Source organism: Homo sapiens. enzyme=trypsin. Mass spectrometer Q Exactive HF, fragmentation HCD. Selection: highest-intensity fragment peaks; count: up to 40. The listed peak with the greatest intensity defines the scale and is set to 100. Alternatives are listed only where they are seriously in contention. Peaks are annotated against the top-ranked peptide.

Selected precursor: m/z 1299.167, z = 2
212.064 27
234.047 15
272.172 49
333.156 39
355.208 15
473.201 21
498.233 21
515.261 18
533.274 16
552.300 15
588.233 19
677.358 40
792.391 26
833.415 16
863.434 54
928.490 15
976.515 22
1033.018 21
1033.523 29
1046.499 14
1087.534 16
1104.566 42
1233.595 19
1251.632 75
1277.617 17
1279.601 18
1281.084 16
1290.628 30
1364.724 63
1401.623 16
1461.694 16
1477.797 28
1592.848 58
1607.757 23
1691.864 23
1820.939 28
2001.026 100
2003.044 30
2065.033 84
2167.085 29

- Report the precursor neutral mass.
  2596.319 Da, calculated as (m/z − 1.00728) × 2.

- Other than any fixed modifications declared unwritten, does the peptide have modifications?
  Yes. The peptide carries the following: oxidation on M7.

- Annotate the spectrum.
  y_2 +PR (272.17), y_5 +LYE (677.36), y_6 +D (792.39), y_7 +A (863.43), y_8 +L (976.52), y_9 +Q (1104.57), y_10 +F (1251.63), y_11 +L (1364.72), y_12 +I (1477.80), y_13 +D (1592.85), y_15 +EV (1820.94), y_17 +PM[Oxidation] (2065.03), y_17^2 (1033.02), b_3 +FGQ (333.16), b_5 +VT (533.27), b_11 (1233.60), y_9-17 (1087.53), y_17-64 (2001.03), b_5-18 (515.26), precursor-17^2 (1290.63), int. PM[Oxidation]EVD (588.23), y_17^2 M+1 (1033.52)

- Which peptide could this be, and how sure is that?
  1. FGQVTPM[Oxidation]EVDILFQLADLYEPR - 0.90

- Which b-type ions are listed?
  b3, b5 and b11.

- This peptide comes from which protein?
  Electrogenic aspartate/glutamate antiporter SLC25A13, mitochondrial (SLC25A13, Q9UJS0), residues 261 to 282.

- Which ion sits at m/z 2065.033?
  You are looking at y_17 at m/z 2065.033, which corresponds to the last 17 residues (PMEVDILFQLADLYEPR), charge 1+.

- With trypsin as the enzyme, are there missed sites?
  None were missed.